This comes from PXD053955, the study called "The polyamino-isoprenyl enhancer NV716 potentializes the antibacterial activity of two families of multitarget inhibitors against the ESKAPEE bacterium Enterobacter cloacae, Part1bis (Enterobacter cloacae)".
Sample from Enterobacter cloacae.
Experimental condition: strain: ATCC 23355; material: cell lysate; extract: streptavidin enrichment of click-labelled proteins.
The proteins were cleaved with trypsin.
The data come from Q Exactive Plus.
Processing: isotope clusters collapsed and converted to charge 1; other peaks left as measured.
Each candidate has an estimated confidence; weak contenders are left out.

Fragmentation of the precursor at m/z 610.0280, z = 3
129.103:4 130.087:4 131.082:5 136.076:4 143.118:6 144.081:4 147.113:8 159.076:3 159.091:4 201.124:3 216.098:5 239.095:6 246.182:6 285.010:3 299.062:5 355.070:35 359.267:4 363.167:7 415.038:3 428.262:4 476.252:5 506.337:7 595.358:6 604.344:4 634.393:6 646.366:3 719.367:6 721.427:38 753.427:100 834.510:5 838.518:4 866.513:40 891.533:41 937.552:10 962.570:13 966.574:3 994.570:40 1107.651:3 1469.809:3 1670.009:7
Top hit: SALRPLDIAGLSQFLVK (0.99)
Mods: none
Chemical formula: C84H142N22O23
Calculated monoisotopic mass: 1827.0618 Da
Precursor mass error: +0.2 ppm
Share of listed intensity explained: 81%
Bond coverage: 12 of 16
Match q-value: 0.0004
Neutral mass: 1827.062 Da
Ions assigned:
129.103 4 y1-H2O+
130.087 4 y1-NH3+
131.082 5 a2+
136.076 4 none
143.118 6 none
144.081 4 none
147.113 8 y1+
159.076 3 b2+
159.091 4 none
201.124 3 internal LS
216.098 5 internal SQ
239.095 6 none
246.182 6 y2+
285.010 3 none
299.062 5 none
355.070 35 none
359.267 4 y3+
363.167 7 internal SQF
415.038 3 none
428.262 4 b4+
476.252 5 internal LSQF
506.337 7 y4+
595.358 6 none
604.344 4 none
634.393 6 y5+
646.366 3 none
719.367 6 none
721.427 38 y6+
753.427 100 b7+
834.510 5 y7+
838.518 4 a8+
866.513 40 b8+
891.533 41 y8+
937.552 10 b9+
962.570 13 y9+
966.574 3 a10+
994.570 40 b10+
1107.651 3 b11+
1469.809 3 b14+
1670.009 7 y15+